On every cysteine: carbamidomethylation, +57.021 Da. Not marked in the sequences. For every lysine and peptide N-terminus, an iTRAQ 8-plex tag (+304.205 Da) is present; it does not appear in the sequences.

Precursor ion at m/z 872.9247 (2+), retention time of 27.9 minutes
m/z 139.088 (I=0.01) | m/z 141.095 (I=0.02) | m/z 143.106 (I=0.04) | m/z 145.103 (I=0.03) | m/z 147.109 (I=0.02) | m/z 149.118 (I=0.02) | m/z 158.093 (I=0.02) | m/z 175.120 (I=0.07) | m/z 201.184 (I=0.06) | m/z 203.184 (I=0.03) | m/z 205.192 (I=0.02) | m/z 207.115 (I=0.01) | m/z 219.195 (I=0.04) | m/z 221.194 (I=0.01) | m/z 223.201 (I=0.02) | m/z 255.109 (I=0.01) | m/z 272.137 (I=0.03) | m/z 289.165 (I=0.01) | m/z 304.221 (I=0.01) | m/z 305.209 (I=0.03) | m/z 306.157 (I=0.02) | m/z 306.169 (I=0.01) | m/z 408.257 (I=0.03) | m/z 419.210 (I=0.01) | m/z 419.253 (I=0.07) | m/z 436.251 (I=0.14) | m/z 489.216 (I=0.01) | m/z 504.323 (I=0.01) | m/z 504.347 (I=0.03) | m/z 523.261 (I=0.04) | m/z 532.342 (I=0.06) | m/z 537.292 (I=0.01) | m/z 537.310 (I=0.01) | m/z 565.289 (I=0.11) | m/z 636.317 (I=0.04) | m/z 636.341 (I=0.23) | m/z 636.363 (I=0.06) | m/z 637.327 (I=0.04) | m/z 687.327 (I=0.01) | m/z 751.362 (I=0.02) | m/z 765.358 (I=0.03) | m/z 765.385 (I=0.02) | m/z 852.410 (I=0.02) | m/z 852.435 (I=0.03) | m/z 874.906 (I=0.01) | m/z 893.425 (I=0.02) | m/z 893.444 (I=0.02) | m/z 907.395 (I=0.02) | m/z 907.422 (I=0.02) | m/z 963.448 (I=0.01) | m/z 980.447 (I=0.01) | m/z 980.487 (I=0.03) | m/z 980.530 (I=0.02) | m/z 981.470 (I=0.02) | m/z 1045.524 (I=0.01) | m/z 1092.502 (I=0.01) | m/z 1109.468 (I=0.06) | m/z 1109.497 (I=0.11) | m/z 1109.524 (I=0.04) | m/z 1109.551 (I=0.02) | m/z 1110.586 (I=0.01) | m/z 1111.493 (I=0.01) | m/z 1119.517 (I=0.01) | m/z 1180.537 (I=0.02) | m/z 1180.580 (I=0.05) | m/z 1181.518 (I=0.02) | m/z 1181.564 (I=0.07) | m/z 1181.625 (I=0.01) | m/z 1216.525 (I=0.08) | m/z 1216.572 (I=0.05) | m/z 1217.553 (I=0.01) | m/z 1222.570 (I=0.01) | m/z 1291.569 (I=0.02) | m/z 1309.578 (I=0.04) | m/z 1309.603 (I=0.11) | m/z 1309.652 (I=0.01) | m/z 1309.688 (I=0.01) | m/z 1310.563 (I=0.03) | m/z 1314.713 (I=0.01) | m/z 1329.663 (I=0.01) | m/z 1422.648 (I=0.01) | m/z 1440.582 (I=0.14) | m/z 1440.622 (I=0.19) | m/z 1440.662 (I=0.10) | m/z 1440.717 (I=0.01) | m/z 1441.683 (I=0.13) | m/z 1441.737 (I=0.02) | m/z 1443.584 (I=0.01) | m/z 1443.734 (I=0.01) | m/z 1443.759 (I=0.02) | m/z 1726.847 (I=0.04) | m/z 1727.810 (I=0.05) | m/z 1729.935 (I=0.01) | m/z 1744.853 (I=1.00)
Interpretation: MEAEQTDLSFNR
Assignment confidence: very strong, 99%
Mods: only the fixed ones
Chemical formula: C66[13C]7H117N20[15N]O26S
Monoisotopic mass: 1743.8405 Da
Precursor error: -3.2 ppm
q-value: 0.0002
Protein: Beta-2-microglobulin (B2M, Q5MGS7)
Taxon: Felis catus
Neutral mass: 1743.835 Da
Fragment annotation: 175.120 is y1, 289.165 is y2, 523.261 is y4, 751.362 is y6, 852.410 is y7, 980.487 is y8, 1109.524 is y9, 1180.580 is y10, 436.251 is b1, 565.289 is b2, 636.341 is b3, 765.385 is b4, 893.425 is b5, 1109.497 is b7, 1222.570 is b8, 1309.603 is b9, 158.093 is y1-NH3, 272.137 is y2-NH3, 419.210 is y3-NH3, 963.448 is y8-NH3, 1291.569 is y11-H2O, 1092.502 is b7-NH3, 408.257 is a1, 537.292 is a2, 305.209 is tag ion

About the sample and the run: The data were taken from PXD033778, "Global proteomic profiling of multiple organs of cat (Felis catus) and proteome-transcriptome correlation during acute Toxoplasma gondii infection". Sample source (organism): Felis catus. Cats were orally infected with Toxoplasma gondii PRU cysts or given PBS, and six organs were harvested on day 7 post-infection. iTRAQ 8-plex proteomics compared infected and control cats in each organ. The peptides come from proteins digested with trypsin. The mass spectrometer was TripleTOF 5600.